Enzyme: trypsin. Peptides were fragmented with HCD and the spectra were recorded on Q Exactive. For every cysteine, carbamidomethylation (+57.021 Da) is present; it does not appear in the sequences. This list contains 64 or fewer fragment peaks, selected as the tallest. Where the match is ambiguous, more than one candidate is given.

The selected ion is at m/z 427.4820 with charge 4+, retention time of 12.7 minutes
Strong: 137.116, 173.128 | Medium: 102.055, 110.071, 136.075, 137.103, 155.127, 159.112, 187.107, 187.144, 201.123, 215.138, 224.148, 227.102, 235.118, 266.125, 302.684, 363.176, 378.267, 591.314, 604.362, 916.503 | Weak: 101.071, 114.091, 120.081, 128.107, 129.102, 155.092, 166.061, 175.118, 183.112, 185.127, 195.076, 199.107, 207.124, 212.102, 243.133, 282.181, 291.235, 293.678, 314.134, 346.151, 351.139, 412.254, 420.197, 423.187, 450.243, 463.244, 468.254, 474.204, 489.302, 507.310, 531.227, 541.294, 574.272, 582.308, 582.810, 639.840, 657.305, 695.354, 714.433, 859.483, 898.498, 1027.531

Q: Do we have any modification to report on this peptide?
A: Yes - a heavy SILAC label on K15 and a heavy SILAC label on K16.

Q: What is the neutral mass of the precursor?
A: 1705.899 Da, from (m/z − 1.00728) × 4.

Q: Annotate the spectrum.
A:
| m/z | ion |
|---|---|
| 155.127 | y1 +K[Label:13C(6)15N(2)] |
| 291.235 | y2 +K[Label:13C(6)15N(2)] |
| 378.267 | y3 +S |
| 507.310 | y4 +E |
| 604.362 | y5 +P |
| 302.684 | y5²⁺ |
| 859.483 | y8 +PGT |
| 916.503 | y9 +G |
| 591.314 | y11²⁺ +HQ |
| 639.840 | y12²⁺ +P |
| 187.107 | b2 +VS |
| 137.116 | y1-H2O |
| 489.302 | y4-H2O |
| 293.678 | y5-H2O²⁺ |
| 898.498 | y9-H2O |
| 450.243 | y9-NH3²⁺ |
| 1027.531 | y10-NH3 |
| 582.308 | y11-H2O²⁺ |
| 695.354 | y13-H2O²⁺ |
| 282.181 | b3-H2O |
| 159.112 | a2 |
| 212.102 | int(GPG) |
| 314.134 | int(PES) |
| 363.176 | int(PHQ) |
| 420.197 | int(PHQG) |
| 574.272 | int(PHQGPG) |
| 101.071 | immonium Q |
| 102.055 | immonium E |
| 110.071 | immonium H |
| 582.810 | y11-H2O²⁺ 13C |

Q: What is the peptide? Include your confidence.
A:
1) VSLEPHQGPGTPESK[Label:13C(6)15N(2)]K[Label:13C(6)15N(2)] | 0.99

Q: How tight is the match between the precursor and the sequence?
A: We calculate m/z 427.4815, so the error is +1.1 ppm.

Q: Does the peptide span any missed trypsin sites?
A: No missed sites.

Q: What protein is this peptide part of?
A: Nuclear mitotic apparatus protein 1 (NUMA1, Q14980), residues 1990 to 2005.

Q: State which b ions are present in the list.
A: b2.